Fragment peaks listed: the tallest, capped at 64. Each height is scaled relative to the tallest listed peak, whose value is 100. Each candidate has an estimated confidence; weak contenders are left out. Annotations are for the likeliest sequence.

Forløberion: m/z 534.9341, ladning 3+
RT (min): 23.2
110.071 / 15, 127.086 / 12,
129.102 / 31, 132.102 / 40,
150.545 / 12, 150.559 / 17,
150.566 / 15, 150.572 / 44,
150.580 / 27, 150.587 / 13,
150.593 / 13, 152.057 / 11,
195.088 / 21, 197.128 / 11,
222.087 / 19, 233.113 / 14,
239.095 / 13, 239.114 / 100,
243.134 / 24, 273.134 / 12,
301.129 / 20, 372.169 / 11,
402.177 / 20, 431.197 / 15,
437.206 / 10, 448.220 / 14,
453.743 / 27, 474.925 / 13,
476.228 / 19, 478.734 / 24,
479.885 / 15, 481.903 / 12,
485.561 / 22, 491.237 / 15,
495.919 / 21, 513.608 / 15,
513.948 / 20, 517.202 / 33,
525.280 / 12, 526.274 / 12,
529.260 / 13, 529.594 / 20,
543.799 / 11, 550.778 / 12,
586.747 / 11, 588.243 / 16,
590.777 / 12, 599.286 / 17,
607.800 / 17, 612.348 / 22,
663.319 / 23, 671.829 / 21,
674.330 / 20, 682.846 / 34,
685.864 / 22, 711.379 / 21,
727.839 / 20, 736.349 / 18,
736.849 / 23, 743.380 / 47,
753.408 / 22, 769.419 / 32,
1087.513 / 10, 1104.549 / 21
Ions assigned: y1 at 132.102; y9²⁺ at 543.799; y11²⁺ at 682.846; b2 at 239.114; b3 at 402.177; b4 at 517.202; b5 at 588.243; b9²⁺ at 550.778; b10²⁺ at 607.800; b11²⁺ at 671.829; b12²⁺ at 736.349; y2-H2O at 243.134; y11-NH3²⁺ at 674.330; b10-NH3²⁺ at 599.286; b11-NH3²⁺ at 663.319; b12-NH3²⁺ at 727.839; precursor-NH3³⁺ at 529.260; Imm-H at 110.071; precursor-NH3³⁺ M+1 at 529.594; b12²⁺ M+1 at 736.849
Sequences that fit:
1) THYDAKKQQNQEL 99%
PTMs: none
Chemical formula: C68H107N21O24
Precursor mass error: +0.4 ppm
Intensity explained: 38%
Backbone bonds with an ion: 8 of 12
Protein: Nuclear mitotic apparatus protein 1 (NUMA1, Q14980)
Organism: Homo sapiens
Neutral mass: 1601.780 Da

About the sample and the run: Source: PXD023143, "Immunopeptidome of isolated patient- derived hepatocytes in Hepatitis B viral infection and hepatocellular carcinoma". Organism: Homo sapiens. Enzyme field: none; sample not digested. Instrument: Orbitrap Fusion Lumos (fragmentation by HCD).